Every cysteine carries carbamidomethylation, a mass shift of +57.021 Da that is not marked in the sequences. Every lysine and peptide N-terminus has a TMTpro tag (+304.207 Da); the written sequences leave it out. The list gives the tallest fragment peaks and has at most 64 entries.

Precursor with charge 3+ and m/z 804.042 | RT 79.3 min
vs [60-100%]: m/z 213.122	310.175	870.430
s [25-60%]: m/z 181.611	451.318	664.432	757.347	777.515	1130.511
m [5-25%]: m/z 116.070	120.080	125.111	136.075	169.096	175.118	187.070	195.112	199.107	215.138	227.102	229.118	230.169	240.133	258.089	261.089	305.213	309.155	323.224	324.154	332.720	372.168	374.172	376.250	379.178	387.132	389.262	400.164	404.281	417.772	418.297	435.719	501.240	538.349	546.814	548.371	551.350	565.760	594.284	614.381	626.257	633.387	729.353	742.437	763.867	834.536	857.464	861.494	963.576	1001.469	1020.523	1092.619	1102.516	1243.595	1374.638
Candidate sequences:
- CEYLMELMTPAACPEPPP, almost certain, 99%
Modified residues: only the fixed ones
Formula: C99[13C]7H165N21[15N]2O32S4
Calculated monoisotopic mass: 2409.1049 Da
Cleavages seen: 10 of 17
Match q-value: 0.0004
From protein: Glucosidase 2 subunit beta (PRKCSH, P14314)
Residues: 500-517
Organism: Homo sapiens
Interpreted peaks: 116.070 y1, 136.075 Imm-Y, 169.096 int. PA, 195.112 y2-H2O, 199.107 int. TP, 213.122 y2, 227.102 int. PE, 240.133 int. PAA, 258.089 int. CP, 261.089 int. ME, 305.213 whole tag, 310.175 y3, 324.154 int. PEP, 374.172 int. LME, 387.132 int. CPE, 400.164 int. PAAC, 594.284 b2, 626.257 int. PAACPE, 729.353 a3, 757.347 b3, 870.430 b4, 1001.469 b5, 1102.516 a6, 1130.511 b6, 1243.595 b7, 1374.638 b8

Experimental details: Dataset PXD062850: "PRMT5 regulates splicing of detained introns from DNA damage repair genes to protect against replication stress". The sample originates from Homo sapiens. Proteolysis: trypsin. Note that the data were acquired on Orbitrap Eclipse with HCD fragmentation.